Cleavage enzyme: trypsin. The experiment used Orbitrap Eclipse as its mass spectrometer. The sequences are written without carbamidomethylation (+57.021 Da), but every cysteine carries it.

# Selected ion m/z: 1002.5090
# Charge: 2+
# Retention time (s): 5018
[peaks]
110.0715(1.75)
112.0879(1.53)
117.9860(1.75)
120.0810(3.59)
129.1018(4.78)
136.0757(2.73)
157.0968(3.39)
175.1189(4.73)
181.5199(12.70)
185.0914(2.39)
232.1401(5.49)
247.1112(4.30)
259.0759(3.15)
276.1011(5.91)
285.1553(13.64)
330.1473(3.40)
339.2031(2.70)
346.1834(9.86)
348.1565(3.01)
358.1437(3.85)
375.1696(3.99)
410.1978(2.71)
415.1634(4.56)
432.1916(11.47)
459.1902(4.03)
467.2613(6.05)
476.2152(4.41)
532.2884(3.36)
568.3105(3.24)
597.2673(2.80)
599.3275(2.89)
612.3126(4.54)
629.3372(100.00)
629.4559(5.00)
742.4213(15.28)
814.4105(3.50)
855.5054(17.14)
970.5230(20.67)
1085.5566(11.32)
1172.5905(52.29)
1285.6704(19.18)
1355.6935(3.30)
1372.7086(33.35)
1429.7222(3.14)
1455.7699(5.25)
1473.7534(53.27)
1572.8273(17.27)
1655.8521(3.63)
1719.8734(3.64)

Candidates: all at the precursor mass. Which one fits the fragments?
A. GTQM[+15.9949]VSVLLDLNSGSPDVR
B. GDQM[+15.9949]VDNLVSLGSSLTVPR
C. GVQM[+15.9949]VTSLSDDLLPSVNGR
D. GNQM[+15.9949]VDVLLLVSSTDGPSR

Answer: C
Matching the b and y ions to the spectrum gives 3 for A, 1 for B, 18 for C and 4 for D.

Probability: 99%
Ion assignments: y1 at 175.1189, y2 at 232.1401, y3 at 346.1834, y5 at 532.2884, y6 at 629.3372, y7 at 742.4213, y8 at 855.5054, y9 at 970.5230, y10 at 1085.5566, y11 at 1172.5905, y12 at 1285.6704, y13 at 1372.7086, y14 at 1473.7534, y15 at 1572.8273, y16 at 1719.8734, b2 at 157.0968, b3 at 285.1553, b4 at 432.1916, y6-17 at 612.3126, y16-64 at 1655.8521, b4-17 at 415.1634, b5-64 at 467.2613, b6-64 at 568.3105, b8-18 at 814.4105, a2 at 129.1018, int PS at 185.0914, int M[+15.9949]V at 247.1112, int QM[+15.9949] at 276.1011, int M[+15.9949]VT-18 at 330.1473, int M[+15.9949]VT at 348.1565, int VQM[+15.9949] at 375.1696, int QM[+15.9949]VT at 476.2152, R-17 immonium at 112.0879